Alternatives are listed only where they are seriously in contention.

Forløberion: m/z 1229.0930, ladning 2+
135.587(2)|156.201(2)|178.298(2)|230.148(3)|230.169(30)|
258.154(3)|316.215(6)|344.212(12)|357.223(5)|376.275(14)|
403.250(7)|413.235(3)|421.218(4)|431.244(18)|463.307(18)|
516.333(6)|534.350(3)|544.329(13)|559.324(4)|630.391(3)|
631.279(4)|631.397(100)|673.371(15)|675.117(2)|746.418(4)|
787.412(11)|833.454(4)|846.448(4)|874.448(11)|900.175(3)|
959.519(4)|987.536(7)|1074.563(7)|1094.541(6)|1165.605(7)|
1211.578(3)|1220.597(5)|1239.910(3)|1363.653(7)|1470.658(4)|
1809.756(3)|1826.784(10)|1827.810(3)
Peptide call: (tmt)-NSIENSLSSSDC(cam)TSDPASK(tmt) (secure, 99%)
Formula: C93[13C]8H167N25[15N]2O41S
Error: -1.1 ppm
Share of listed intensity explained: 84%
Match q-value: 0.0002
From protein: Prominin-1 (Prom1, O54990)
Species: Mus musculus
Measured neutral mass: 2456.171 Da
Interpreted peaks: tag ion (230.169), a1 (316.215), b1 (344.212), y1 (376.275), a2 (403.250), b2-H2O (413.235), b2 (431.244), y2 (463.307), a3 (516.333), y3 (534.350), b3 (544.329), y4 (631.397), b4 (673.371), y5 (746.418), b5 (787.412), y6 (833.454), a6 (846.448), b6 (874.448), b7 (987.536), b8 (1074.563), y8 (1094.541), b11 (1363.653), y12 (1470.658), b15-NH3 (1809.756), b15 (1826.784)

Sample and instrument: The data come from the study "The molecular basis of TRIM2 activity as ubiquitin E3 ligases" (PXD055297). The study's record names Homo sapiens and Mus musculus. Lysis, reduction/alkylation, SP3 trypsin digestion, TMT isobaric labelling, pooling, offline high pH reversed-phase fractionation; nanoLC C18 with DDA on Orbitrap Fusion Lumos, positive mode. Sample details: method: TMT isobaric labelling, high pH reversed-phase fractionation, nanoLC-MS/MS DDA; fraction: fraction 7. The enzyme used for digestion was trypsin. Dissociation method: HCD.